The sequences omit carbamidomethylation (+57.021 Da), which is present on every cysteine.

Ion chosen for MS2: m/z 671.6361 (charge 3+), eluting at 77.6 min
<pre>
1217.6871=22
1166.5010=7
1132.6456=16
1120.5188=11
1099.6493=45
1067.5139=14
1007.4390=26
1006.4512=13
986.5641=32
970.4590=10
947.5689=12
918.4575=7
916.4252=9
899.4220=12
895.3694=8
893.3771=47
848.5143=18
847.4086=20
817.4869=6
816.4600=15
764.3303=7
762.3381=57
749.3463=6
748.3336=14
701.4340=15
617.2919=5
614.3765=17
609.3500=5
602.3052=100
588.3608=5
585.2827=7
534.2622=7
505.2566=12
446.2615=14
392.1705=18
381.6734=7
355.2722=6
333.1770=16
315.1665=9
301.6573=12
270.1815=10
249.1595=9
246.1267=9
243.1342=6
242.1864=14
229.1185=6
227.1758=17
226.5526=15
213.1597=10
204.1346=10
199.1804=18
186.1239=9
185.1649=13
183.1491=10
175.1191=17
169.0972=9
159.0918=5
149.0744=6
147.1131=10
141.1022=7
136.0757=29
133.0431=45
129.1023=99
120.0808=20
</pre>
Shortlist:
1) MKVEEMVCIMCPLGCR (confidence 0.98)
Formula: C81H141N23O24S6
Precursor mass error: +1.0 ppm
Share of listed intensity explained: 38%
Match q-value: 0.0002
Source protein: Uncharacterized protein with conserved CXXC pairs (Ferpe_0970, H9UC37)
Residues: 1-16
Species: Fervidobacterium pennivorans
Neutral mass: 2011.886 Da
Residues the ladder does not order: M1-E5, G14-C15
Ion assignments:
602.3052: y5
762.3381: y6
893.3771: y7
133.0431: imm C(cam)
1007.4390: b8
847.4086: b7
392.1705: y3
175.1191: y1
748.3336: b6
1006.4512: y8
301.6573: y5(2+)
505.2566: y4
1120.5188: b9
381.6734: y6(2+)
585.2827: y5-NH3
1166.5010: y9
617.2919: b5

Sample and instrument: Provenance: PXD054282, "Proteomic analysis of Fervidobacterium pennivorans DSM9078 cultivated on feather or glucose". Organism: Fervidobacterium pennivorans DSM 9078. Proteins were extracted by bead-beating, briefly run into SDS-PAGE as a single band, alkylated and digested with trypsin. Peptides were analysed on an Orbitrap Exploris 480 in data-dependent mode and quantified by spectral counting. Conditions of this sample: strain: DSM 9078; genome: CP003260. The digestion used trypsin. For these measurements the instrument was Orbitrap Exploris 480.